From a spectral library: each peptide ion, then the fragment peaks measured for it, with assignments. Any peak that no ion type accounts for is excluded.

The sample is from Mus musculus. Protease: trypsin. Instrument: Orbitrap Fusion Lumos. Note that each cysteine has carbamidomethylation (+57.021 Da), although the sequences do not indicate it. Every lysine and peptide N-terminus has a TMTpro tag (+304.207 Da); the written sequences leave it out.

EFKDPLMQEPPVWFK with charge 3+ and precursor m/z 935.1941
120.0803	15	F immonium
159.0911	12	W immonium
169.1329	16	int. PV-CO
197.1278	12	int. PV
211.1435	6	int. PL
294.1802	16	int. PPV
305.2135	37	whole tag
434.2557	15	b1
451.3189	91	y1
480.2592	14	int. PPVW
598.3871	53	y2
613.3577	5	b5^2
627.3278	6	int. PPVWF
695.4026	5	int. FKD
784.4647	53	y3
883.5333	13	y4
980.5848	27	y5
1077.6384	93	y6
1128.6519	100	b4
1310.7943	17	a6
1338.7882	44	b6
1469.8311	8	b7
1597.8879	11	b8
Reliability: secure, 99%

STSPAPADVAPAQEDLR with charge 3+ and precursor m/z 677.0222
141.1018	17	int. PA-CO
158.0919	3	y1-NH3
169.0967	17	int. PA
175.1185	14	y1
271.1758	4	y2-NH3
284.1237	78	int. PAD
288.2023	53	y2
297.1551	8	int. PAQ
305.2136	10	whole tag
355.1603	3	int. APAD
383.1916	7	int. PADV
392.2455	11	b1
403.2289	5	y3
426.1972	4	int. PAQE
452.2125	3	int. PAPAD
454.2283	3	int. PADVA
475.2825	6	b2-H2O
493.2930	12	b2
532.2707	3	y4
541.2239	9	int. PAQED
552.3302	9	a3
562.3143	33	b3-H2O
580.3245	59	b3
643.3027	3	y5-NH3
659.3654	4	b4-H2O
660.3288	7	y5
720.4189	27	a5
731.3661	15	y6
748.4136	89	b5
811.3928	6	y7-NH3
828.4183	100	y7
899.4547	34	y8
998.5227	15	y9
1031.5291	19	b8
1113.5494	14	y10
1184.5850	8	y11
1281.6360	9	y12
Reliability: secure, 99%

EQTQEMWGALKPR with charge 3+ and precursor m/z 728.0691
158.0918	9	y1-NH3
159.0911	29	W immonium
175.1183	50	y1
255.1443	10	y2-NH3
272.1708	31	y2
305.2135	91	whole tag
406.2610	100	a1
434.2550	46	b1
562.3135	18	b2
663.3622	24	b3
674.4503	11	int. GALK
791.4172	9	b4
892.4650	13	a5
920.4626	35	b5
945.6125	49	y6
1051.5042	10	b6
1131.6934	47	y7
1262.7306	38	y8
1391.7729	26	y9
Reliability: secure, 99%

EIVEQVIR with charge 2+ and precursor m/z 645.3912
158.0918	20	y1-NH3
175.1182	100	y1
271.1756	24	y2-NH3
288.2022	11	y2
305.2134	70	whole tag
357.1760	22	int. VEQ
387.2698	9	y3
406.2619	9	a1
434.2558	34	b1
498.3015	9	y4-NH3
515.3287	32	y4
519.3440	8	a2
547.3394	38	b2
775.4496	32	b4
856.5230	36	y7
903.5072	28	b5
Reliability: secure, 99%